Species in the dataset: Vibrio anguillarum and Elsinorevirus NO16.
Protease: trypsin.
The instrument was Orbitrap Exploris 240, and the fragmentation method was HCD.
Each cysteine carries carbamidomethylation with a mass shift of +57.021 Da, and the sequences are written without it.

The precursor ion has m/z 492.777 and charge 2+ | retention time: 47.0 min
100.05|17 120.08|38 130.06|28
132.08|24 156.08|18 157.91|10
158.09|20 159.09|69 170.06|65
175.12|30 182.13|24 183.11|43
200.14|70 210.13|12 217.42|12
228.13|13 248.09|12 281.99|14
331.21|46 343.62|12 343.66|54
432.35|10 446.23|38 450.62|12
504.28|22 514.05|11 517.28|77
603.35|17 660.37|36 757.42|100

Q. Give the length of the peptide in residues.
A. 9 residues.

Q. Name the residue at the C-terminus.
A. Arginine, written R.

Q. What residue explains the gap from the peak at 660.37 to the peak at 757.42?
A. Gap of 97.05 observed, consistent with residue mass 97.05 for proline (P).

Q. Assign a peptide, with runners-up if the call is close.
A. QVPGVLSER [very strong]

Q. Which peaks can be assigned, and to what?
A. 158.09 (y1-NH3), 175.12 (y1), 200.14 (a2), 210.13 (b2-H2O), 228.13 (b2), 504.28 (y4), 603.35 (y5), 660.37 (y6), 757.42 (y7)

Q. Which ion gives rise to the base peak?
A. The ion y7 gives the peak at m/z 757.42; it corresponds to the last 7 residues (PGVLSER), charge 1+.

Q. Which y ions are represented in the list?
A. y1, y4, y5, y6 and y7.